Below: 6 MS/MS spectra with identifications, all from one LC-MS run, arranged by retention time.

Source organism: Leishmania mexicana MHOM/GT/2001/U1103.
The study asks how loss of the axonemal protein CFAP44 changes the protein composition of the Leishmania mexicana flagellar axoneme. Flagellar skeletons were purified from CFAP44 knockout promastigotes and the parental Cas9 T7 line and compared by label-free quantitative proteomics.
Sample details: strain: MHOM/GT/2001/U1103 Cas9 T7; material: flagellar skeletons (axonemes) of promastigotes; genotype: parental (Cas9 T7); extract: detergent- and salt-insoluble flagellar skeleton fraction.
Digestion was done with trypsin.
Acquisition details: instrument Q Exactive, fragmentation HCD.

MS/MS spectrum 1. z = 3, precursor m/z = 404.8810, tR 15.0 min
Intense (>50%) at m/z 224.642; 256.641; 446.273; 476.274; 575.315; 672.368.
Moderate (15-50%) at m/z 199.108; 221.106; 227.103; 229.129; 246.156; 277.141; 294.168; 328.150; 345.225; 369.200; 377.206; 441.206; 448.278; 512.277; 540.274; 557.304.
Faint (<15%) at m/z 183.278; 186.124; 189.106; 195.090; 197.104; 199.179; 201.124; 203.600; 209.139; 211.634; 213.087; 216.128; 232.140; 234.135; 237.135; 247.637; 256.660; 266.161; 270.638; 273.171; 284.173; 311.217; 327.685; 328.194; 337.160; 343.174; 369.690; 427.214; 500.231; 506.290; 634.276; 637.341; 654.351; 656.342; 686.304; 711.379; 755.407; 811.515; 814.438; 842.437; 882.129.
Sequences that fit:
#1 HRM[Oxidation]VPETVAR as its M+1 isotope (0.99)
Identified fragments: 199.108 -> internal PE-CO, 201.124 -> internal TV, 221.106 -> b3^2+, 227.103 -> internal PE, 229.129 -> y2-NH3, 246.156 -> y2, 270.638 -> b4^2+, 277.141 -> b2-NH3, 294.168 -> b2, 327.685 -> y6-H2O^2+, 328.150 -> internal PET, 328.194 -> y3-NH3, 345.225 -> y3, 377.206 -> b3-CH4SO, 441.206 -> b3, 446.273 -> y4, 476.274 -> b4-CH4SO, 512.277 -> a4, 540.274 -> b4, 557.304 -> y5-H2O, 575.315 -> y5, 672.368 -> y6

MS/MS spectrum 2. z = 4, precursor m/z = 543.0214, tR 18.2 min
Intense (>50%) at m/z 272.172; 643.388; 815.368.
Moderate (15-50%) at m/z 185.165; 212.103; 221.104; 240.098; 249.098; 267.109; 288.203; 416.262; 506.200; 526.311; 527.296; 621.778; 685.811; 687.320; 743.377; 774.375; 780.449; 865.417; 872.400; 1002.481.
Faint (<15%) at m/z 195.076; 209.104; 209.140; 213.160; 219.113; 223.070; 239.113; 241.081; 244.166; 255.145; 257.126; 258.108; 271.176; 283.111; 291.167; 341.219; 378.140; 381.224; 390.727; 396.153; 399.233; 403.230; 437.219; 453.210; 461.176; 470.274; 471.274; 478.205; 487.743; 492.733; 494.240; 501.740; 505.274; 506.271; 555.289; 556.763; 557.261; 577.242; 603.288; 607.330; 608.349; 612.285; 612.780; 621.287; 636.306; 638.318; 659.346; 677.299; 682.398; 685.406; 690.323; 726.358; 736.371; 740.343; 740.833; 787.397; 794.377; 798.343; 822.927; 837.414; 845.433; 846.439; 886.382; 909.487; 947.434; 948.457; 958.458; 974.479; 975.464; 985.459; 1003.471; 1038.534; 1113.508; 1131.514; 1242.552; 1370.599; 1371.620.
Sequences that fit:
#1 EQEHALREHEEHVQQLR as its M+1 isotope (0.99)
Identified fragments: 240.098 -> b2-H2O, 241.081 -> b2-NH3, 258.108 -> b2, 271.176 -> y2-NH3, 288.203 -> y2, 378.140 -> internal EHE-H2O, 390.727 -> y6^2+, 396.153 -> internal EHE, 399.233 -> y3-NH3, 416.262 -> y3, 470.274 -> internal ALRE, 506.200 -> b4-H2O, 526.311 -> y4-H2O, 527.296 -> y4-NH3, 556.763 -> b9-H2O^2+, 557.261 -> b9-NH3^2+, 577.242 -> b5-H2O, 621.287 -> b10-H2O^2+, 621.778 -> b10-NH3^2+, 643.388 -> y5, 685.811 -> b11-H2O^2+, 690.323 -> b6-H2O, 780.449 -> y6, 822.927 -> y13^2+, 909.487 -> y7, 975.464 -> b8-H2O, 1038.534 -> y8, 1113.508 -> b9-NH3, 1242.552 -> b10-NH3, 1370.599 -> b11-H2O

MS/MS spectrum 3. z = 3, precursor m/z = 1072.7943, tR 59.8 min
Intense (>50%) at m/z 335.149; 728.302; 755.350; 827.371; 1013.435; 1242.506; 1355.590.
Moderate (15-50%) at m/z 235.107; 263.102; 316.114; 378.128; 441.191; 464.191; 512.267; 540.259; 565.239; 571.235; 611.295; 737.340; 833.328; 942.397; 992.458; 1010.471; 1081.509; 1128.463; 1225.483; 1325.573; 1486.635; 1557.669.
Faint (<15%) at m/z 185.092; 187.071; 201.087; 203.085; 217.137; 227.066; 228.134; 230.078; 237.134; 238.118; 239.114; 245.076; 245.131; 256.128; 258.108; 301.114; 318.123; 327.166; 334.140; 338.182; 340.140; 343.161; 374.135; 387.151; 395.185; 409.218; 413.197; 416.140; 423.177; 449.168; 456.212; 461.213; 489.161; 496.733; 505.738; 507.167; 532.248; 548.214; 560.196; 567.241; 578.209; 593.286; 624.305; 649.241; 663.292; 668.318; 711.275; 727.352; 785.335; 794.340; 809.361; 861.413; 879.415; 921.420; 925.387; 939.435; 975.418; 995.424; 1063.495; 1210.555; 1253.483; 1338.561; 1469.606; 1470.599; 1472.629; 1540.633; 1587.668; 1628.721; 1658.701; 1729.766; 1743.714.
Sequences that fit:
#1 MATHVAGSPSAAEDFDAAMLNDADVYTEC[Carbamidomethyl]R as its M+1 isotope (0.99)
Identified fragments: 185.092 -> internal SP, 187.071 -> internal DA, 201.087 -> internal AE, 203.085 -> b2, 217.137 -> internal ML-CO, 227.066 -> internal ED-H2O, 228.134 -> internal LN, 230.078 -> internal ND, 235.107 -> internal DF-CO, 237.134 -> internal HV, 238.118 -> internal PSA-H2O, 239.114 -> internal TH, 245.076 -> internal ED, 245.131 -> internal ML, 256.128 -> internal PSA, 258.108 -> internal DAA, 263.102 -> internal DF, 301.114 -> internal NDA, 316.114 -> internal AED, 318.123 -> y2-NH3, 327.166 -> internal PSAA, 334.140 -> internal FDA, 335.149 -> y2, 338.182 -> internal THV, 343.161 -> internal LND, 378.128 -> internal DFD, 387.151 -> internal AAED, 409.218 -> internal ATHV, 413.197 -> a4, 416.140 -> internal NDAD, 423.177 -> b4-H2O, 441.191 -> b4, 449.168 -> internal DFDA, 461.213 -> b10-H2O^2+, 464.191 -> y3, 496.733 -> b11-H2O^2+, 505.738 -> b11^2+, 512.267 -> a5, 532.248 -> b12-H2O^2+, 540.259 -> b5, 548.214 -> y4-NH3, 565.239 -> y4, 571.235 -> internal PSAAED, 593.286 -> b6-H2O, 611.295 -> b6, 663.292 -> b14^2+, 668.318 -> b7, 711.275 -> y5-NH3, 727.352 -> a8, 728.302 -> y5, 737.340 -> b8-H2O, 755.350 -> b8, 785.335 -> b16-H2O^2+, 794.340 -> b16^2+, 809.361 -> y6-H2O, 827.371 -> y6, 921.420 -> b10-H2O, 939.435 -> b10, 942.397 -> y7, 992.458 -> b11-H2O, 995.424 -> y8-H2O, 1010.471 -> b11, 1013.435 -> y8, 1063.495 -> b12-H2O, 1081.509 -> b12, 1128.463 -> y9, 1210.555 -> b13, 1225.483 -> y10-NH3, 1242.506 -> y10, 1325.573 -> b14, 1338.561 -> y25^2+, 1355.590 -> y11, 1469.606 -> y12-NH3, 1470.599 -> y12-NH3 isotope, 1486.635 -> y12, 1540.633 -> y13-NH3, 1557.669 -> y13, 1587.668 -> b16, 1658.701 -> b17

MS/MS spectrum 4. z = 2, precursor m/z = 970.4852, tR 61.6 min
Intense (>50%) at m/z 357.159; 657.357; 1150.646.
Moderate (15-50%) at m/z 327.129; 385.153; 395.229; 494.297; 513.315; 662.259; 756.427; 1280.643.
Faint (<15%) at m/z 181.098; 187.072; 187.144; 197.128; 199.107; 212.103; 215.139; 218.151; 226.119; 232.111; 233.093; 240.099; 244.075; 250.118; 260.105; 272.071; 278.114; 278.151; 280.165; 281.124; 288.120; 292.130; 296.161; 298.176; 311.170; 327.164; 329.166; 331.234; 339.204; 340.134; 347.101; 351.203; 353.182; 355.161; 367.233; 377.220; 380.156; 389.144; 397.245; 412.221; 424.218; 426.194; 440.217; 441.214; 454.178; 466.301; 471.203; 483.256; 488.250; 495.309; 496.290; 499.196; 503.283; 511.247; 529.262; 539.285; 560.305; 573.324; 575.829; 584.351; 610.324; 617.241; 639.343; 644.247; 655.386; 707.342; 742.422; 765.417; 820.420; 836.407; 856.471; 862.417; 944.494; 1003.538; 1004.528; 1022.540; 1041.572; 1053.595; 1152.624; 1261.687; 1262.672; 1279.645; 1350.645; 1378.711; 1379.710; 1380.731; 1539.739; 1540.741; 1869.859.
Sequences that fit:
#1 LTDAC[Carbamidomethyl]VEFFNSAAPQLR as its M+1 isotope (0.90)
Identified fragments: 187.144 -> a2, 197.128 -> b2-H2O, 215.139 -> b2, 496.290 -> y4-NH3, 513.315 -> y4, 584.351 -> y5, 655.386 -> y6, 742.422 -> y7, 856.471 -> y8, 1003.538 -> y9, 1279.645 -> y11, 1280.643 -> y11 isotope, 1378.711 -> y12, 1379.710 -> y12 isotope

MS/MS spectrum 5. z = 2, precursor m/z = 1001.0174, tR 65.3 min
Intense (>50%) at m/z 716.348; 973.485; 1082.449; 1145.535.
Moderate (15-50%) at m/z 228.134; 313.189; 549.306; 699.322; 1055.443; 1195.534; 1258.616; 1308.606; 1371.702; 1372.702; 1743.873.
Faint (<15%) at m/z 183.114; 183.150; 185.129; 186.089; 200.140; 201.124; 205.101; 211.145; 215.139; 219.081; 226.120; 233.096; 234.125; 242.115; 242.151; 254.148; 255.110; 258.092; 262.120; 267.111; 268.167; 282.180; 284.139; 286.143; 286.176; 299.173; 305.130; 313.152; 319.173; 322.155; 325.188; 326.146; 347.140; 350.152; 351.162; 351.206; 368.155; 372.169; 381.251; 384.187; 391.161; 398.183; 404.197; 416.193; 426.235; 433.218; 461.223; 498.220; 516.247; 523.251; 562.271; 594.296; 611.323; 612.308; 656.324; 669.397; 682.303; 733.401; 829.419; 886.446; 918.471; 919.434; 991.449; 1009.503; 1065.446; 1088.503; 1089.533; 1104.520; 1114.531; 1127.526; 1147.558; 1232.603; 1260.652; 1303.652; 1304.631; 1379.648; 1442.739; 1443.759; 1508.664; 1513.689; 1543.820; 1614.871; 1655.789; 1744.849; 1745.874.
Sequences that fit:
#1 LNASATALLGDSGLPWNGSR as its M+1 isotope (0.99)
Identified fragments: 200.140 -> a2, 228.134 -> b2, 268.167 -> internal GLP, 286.176 -> internal TAL, 299.173 -> b3, 319.173 -> y3, 398.183 -> internal PWN, 416.193 -> y4-NH3, 433.218 -> y4, 699.322 -> y6-NH3, 716.348 -> y6, 886.446 -> y8, 973.485 -> y9, 1088.503 -> y10, 1127.526 -> y11-H2O, 1145.535 -> y11, 1258.616 -> y12, 1371.702 -> y13, 1372.702 -> y13 isotope, 1442.739 -> y14

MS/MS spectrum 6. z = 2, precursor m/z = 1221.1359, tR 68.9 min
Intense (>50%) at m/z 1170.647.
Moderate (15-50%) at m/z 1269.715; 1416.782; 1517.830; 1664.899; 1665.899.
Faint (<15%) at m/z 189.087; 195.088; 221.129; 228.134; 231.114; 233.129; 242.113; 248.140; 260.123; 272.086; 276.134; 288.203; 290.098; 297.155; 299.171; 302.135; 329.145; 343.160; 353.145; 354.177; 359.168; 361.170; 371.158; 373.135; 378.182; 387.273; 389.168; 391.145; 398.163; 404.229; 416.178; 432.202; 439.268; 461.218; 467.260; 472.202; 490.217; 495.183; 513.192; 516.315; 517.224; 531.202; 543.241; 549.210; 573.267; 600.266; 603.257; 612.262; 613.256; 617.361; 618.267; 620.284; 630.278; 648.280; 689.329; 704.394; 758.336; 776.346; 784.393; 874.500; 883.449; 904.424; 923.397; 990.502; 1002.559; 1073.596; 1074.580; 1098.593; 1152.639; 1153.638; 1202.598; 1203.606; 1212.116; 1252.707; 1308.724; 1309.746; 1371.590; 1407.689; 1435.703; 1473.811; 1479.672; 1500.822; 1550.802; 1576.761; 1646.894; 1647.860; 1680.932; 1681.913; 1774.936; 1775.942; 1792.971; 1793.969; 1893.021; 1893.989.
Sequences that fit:
#1 SATSSDVQFTFVPAQGISTEVLR as its M+1 isotope (0.90)
Identified fragments: 189.087 -> internal TS, 228.134 -> internal VQ, 242.113 -> b3-H2O, 248.140 -> internal QF-CO, 260.123 -> b3, 272.086 -> internal SSD-H2O, 276.134 -> internal QF, 288.203 -> y2, 290.098 -> internal SSD, 297.155 -> internal PAQ, 299.171 -> internal QGI, 302.135 -> internal SDV, 329.145 -> b4-H2O, 343.160 -> internal DVQ, 354.177 -> internal PAQG, 387.273 -> y3, 389.168 -> internal SSDV, 391.145 -> internal TSSD, 416.178 -> b5-H2O, 467.260 -> internal PAQGI, 516.315 -> y4, 531.202 -> b6-H2O, 549.210 -> b6, 617.361 -> y5, 620.284 -> a7, 630.278 -> b7-H2O, 648.280 -> b7, 704.394 -> y6, 758.336 -> b8-H2O, 776.346 -> b8, 874.500 -> y8, 1002.559 -> y9, 1073.596 -> y10, 1152.639 -> y11-H2O, 1153.638 -> y11-H2O isotope, 1170.647 -> y11, 1212.116 -> p-NH3^2+, 1269.715 -> y12, 1416.782 -> y13, 1517.830 -> y14, 1646.894 -> y15-H2O, 1647.860 -> y15-NH3, 1664.899 -> y15, 1665.899 -> y15 isotope, 1774.936 -> y16-H2O, 1775.942 -> y16-NH3, 1792.971 -> y16, 1793.969 -> y16 isotope